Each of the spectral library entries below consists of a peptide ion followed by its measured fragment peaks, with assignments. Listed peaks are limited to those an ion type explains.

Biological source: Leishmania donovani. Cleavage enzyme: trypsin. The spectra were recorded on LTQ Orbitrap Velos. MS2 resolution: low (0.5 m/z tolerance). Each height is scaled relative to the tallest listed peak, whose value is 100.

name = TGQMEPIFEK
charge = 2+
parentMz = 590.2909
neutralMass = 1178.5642
m/z            intensidade    atribuição
1033.49        9              b9
1004.42        7              y8-NH3
904.37         8              b8
893.39         74             y7
886.50         6              b8-H2O
762.36         61             y6
757.37         14             b7
744.35         10             y6-H2O
633.31         100            y5
547.23         27             b5
536.29         6              y4
529.24         19             b5-H2O
502.22         9              y8-H2O++
423.16         33             y3
418.21         8              b4
287.05         33             b3
276.14         7              y2
258.23         7              y2-H2O
$$$$
Confidence: 0.99

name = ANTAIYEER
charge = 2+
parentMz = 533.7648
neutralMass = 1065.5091
m/z            intensidade    atribuição
881.40         21             y7
780.44         27             y6
709.34         56             y5
596.17         100            y4
453.18         53             b5-H2O
432.97         33             y3
415.18         13             y3-H2O
340.19         25             b4-H2O
304.13         27             y2
287.05         27             b3
269.13         16             b3-H2O
186.05         25             b2
175.04         17             y1
$$$$
Confidence: 0.99

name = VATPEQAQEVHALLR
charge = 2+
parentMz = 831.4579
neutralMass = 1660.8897
m/z            intensidade    atribuição
1487.79        17             b14
1390.81        54             y12
1374.67        17             b13
1261.66        32             b12
1190.64        33             b11
1164.71        38             y10
1147.58        16             y10-NH3
1036.54        98             y9
965.51         69             y8
837.48         44             y7
708.51         34             y6
696.11         100            y12++
691.45         16             y6-NH3
609.29         100            b6-NH3 or y5
480.21         18             b5-H2O
472.40         41             y4
$$$$
Confidence: 0.99